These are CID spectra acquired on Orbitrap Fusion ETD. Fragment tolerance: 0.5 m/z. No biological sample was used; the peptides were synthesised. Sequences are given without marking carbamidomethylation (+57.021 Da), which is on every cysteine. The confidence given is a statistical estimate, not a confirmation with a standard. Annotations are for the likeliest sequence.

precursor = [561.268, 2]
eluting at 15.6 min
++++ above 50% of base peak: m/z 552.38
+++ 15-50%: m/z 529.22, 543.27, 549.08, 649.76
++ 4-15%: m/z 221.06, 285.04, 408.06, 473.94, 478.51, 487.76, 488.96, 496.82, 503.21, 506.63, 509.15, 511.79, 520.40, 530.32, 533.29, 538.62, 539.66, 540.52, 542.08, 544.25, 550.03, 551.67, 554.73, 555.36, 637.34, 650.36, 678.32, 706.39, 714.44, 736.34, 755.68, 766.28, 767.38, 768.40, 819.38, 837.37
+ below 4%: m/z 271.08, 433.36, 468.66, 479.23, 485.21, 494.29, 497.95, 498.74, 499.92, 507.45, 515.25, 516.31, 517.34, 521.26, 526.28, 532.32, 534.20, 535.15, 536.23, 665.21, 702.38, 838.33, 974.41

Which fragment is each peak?
552.38 -> precursor-18^2+, 837.37 -> y7, 285.04 -> b2, 487.76 -> y8^2+ or b8^2+, 736.34 -> y6, 819.38 -> y7-18, 408.06 -> y3, 637.34 -> y5, 714.44 -> b6, 509.15 -> y4, 838.33 -> y7 M+1, 485.21 -> b4

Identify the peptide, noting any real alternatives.
M(+15.99)HTVKTPYE
Probability: 99%

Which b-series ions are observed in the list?
b2, b4 and b6.